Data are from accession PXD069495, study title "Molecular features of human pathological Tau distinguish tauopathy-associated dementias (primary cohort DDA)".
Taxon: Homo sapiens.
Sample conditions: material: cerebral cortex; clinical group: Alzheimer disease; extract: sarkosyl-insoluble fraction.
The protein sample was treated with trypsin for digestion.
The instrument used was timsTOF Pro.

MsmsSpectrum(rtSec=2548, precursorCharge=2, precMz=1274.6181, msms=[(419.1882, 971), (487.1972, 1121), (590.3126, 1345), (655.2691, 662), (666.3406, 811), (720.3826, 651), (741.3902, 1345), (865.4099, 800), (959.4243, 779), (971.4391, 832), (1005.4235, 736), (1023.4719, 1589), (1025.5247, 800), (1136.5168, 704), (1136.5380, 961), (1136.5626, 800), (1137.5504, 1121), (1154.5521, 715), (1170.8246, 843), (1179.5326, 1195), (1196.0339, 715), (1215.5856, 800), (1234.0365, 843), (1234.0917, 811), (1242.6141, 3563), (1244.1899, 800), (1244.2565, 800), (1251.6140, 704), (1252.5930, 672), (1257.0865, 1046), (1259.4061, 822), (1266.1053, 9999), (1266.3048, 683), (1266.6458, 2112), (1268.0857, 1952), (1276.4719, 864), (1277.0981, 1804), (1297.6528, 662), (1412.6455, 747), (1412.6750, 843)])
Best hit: QLQELEDKQNADISAM(+15.99)QDTINK, probability 0.90
Chemical formula: C104H174N30O42S
Explained intensity: 44%
Backbone bonds with an ion: 6 of 21
Species: Homo sapiens
Neutral mass: 2547.222 Da
Peak assignments: 590.3126 (y5+), 865.4099 (y7+), 1023.4719 (y9+), 1136.5626 (y10+), 741.3902 (b6+), 1297.6528 (b11+), 1412.6750 (b12+), 971.4391 (b17-NH3++), 1242.6141 (precursor-CH4SO++), 1266.1053 (precursor-NH3++)